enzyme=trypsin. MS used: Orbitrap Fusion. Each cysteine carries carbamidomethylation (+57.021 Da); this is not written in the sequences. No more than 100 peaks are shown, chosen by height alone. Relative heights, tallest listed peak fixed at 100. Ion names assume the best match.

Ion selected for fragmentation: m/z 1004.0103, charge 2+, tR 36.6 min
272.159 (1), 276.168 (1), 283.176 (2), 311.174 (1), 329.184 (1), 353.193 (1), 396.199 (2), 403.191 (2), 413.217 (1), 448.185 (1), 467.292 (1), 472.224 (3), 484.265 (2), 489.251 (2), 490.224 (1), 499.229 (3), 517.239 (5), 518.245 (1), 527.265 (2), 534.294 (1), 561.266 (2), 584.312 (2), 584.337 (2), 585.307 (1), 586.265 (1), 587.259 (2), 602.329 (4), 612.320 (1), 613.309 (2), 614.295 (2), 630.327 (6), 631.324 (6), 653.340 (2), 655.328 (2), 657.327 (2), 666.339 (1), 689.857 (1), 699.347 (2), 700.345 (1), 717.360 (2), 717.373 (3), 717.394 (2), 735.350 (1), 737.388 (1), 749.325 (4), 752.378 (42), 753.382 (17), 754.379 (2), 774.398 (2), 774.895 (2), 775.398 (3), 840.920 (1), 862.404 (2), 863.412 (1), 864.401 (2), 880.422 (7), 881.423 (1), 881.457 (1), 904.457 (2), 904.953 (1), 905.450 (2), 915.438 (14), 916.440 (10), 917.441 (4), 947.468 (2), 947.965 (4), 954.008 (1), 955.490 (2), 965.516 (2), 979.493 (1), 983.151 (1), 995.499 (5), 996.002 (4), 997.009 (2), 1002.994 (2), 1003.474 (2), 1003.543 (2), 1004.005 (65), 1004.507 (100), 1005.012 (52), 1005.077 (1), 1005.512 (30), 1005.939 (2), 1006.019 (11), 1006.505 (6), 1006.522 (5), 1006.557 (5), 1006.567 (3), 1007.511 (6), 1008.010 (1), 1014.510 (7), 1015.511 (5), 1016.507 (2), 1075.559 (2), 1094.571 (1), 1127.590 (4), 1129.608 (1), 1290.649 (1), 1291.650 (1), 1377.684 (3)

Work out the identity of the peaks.
ion	m/z
y2	276.168
y3	413.217
y4	527.265
y6	655.328
y7	752.378
y8	915.438
y9	1014.510
y10	1127.590
y11	1290.649
y12	1377.684
y14^2	774.398
y17^2	947.468
b3	329.184
b5	517.239
b6	630.327
b7	717.360
b8	880.422
y3-17	396.199
y7-17	735.350
y13-17^2	737.388
b3-18	311.174
b5-18	499.229
b6-18	612.320
b6-17	613.309
b7-18	699.347
b8-18	862.404
b10-17	1075.559
a5	489.251
a6	602.329
p-17^2	995.499
p^2	1004.005
b5+i	518.245
b7-18+i	700.345
y7+i	753.382
y7+2i	754.379
y14^2+i	774.895
y14^2+2i	775.398
b8-18+i	863.412
b8+i	881.423
y8+i	916.440
y8+2i	917.441
y17^2+i	947.965
p-17^2+i	996.002
p^2+i	1004.507
p^2+2i	1005.012
p^2+3i	1005.512
y9+i	1015.511
y9+2i	1016.507
y11+i	1291.650

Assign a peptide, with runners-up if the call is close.
ISQMGLSYLVYPGANHTR
Confidence: 99%

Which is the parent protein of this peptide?
HD domain-containing protein (SAMN02927916_2075, A0ABY0LNK8, Flavobacterium anhuiense), residues 40 to 57; the same sequence is also encoded elsewhere (other genes: 2).

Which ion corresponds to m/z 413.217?
m/z 413.217 is assigned as y3, that is, the last 3 residues (HTR), charge 1+.